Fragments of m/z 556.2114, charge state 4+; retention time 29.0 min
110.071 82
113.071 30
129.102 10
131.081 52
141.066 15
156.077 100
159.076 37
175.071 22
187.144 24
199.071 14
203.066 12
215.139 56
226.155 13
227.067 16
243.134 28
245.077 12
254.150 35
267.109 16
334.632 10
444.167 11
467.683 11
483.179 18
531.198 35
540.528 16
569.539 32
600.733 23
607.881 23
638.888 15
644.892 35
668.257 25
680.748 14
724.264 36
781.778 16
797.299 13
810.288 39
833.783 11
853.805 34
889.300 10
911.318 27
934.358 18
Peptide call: GTLEDSGDSC[Carbamidomethyl]HEHEHSC[Carbamidomethyl]QH (99%)
Modifications: carbamidomethylation on C10 and carbamidomethylation on C17 | Chemical formula: C85H124N30O37S2 | Calculated mass: 2220.8185 Da | Mass error: -0.9 ppm | Intensity explained: 87% | Specificity: one end was not made by the enzyme
Fragment matches: 110.071 Imm-H | 131.081 a2 | 141.066 b2-H2O | 156.077 y1 | 159.076 b2 | 175.071 int(DS-CO) | 187.144 int(TL-CO) | 203.066 int(DS) | 215.139 int(TL) | 227.067 int(ED-H2O) | 243.134 int(LE) | 245.077 int(ED) | 254.150 b3-H2O | 267.109 y2-NH3 | 334.632 y5^2 | 444.167 y3 | 467.683 y7^2 | 483.179 y11^3 | 531.198 y4 | 540.528 y13^3 | 569.539 y14^3 | 600.733 y9^2 | 607.881 y15^3 | 668.257 y5 | 680.748 y10^2 | 724.264 y11^2 | 781.778 y12^2 | 797.299 y6 | 810.288 y13^2 | 853.805 y14^2 | 911.318 y15^2 | 934.358 y7

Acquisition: Protein digestion was performed with trypsin. Run on Orbitrap Exploris 480, fragmented with HCD.